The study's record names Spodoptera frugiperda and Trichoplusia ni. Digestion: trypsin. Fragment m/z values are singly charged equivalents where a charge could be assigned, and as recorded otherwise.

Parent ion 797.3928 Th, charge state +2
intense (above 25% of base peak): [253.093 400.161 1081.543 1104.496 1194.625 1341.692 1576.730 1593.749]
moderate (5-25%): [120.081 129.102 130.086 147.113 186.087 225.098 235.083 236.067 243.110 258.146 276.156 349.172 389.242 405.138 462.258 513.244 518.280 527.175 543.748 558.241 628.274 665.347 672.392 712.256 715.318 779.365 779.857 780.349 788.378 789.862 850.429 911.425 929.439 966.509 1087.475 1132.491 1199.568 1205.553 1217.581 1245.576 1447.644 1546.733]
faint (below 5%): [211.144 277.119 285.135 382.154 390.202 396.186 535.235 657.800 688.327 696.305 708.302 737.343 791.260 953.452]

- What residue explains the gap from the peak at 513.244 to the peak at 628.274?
  It works out to 115.030, which fits aspartate (D) (residue mass 115.027).

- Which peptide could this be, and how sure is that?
  DHFIDSTLFELEK 0.99

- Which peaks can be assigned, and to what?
  y1 = 147.113 | y2 = 276.156 | y3 = 389.242 | y4 = 518.280 | y5 = 665.347 | y8 = 966.509 | y9 = 1081.543 | y10 = 1194.625 | y11 = 1341.692 | b2 = 253.093 | b3 = 400.161 | b4 = 513.244 | b5 = 628.274 | b8 = 929.439 | b10 = 1205.553 | y1-H2O = 129.102 | y1-NH3 = 130.086 | y2-H2O = 258.146 | b2-H2O = 235.083 | b3-H2O = 382.154 | b8-H2O = 911.425 | a2 = 225.098 | internal FE = 277.119 | internal HF = 285.135 | internal LFE = 390.202 | immonium F = 120.081

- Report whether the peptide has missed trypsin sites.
  No.